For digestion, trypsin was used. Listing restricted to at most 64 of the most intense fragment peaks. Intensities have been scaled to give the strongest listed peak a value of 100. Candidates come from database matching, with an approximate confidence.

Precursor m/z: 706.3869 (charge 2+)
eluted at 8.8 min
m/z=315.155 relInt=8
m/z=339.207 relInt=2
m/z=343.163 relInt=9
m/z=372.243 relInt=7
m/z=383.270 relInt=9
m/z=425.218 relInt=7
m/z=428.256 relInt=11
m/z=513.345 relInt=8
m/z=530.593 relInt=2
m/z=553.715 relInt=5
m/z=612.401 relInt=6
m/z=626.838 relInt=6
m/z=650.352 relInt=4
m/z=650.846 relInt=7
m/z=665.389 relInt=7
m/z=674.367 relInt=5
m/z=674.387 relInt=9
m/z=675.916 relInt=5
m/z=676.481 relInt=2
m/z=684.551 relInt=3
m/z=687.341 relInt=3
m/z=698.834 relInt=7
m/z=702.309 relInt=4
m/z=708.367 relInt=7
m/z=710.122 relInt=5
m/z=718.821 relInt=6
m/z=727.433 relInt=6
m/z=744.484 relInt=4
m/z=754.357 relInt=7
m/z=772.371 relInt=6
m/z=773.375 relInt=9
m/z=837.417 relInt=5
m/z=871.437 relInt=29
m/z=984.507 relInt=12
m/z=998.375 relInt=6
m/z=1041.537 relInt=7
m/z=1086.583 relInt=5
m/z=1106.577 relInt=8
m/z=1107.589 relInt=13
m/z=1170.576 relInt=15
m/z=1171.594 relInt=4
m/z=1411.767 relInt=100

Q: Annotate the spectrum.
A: 425.22 [y3 +SYR] | 772.37 [y6 +SIM[+15.9949]] | 871.44 [y7 +V] | 984.51 [y8 +I] | 1041.54 [y9 +G] | 1170.58 [y10 +E] | 428.26 [b4] | 727.43 [b7 +IVS] | 708.37 [y6-CH4SO] | 754.36 [y6-H2O] | 674.39 [precursor-CH4SO^2] | 1411.77 [precursor]

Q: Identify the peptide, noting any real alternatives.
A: LKEGIVSIM[+15.9949]SYR
Certainty: very high, 99%
Alternatives: none

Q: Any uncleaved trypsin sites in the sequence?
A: Missed sites: 1, after K2.

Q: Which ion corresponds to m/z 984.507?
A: What appears at m/z 984.507 is y8, namely the last 8 residues (IVSIMSYR), charge 1+.

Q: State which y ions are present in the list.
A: y3, y6, y7, y8, y9 and y10.

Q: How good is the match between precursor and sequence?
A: Referenced to the computed m/z of 706.3843, the error is +3.7 ppm.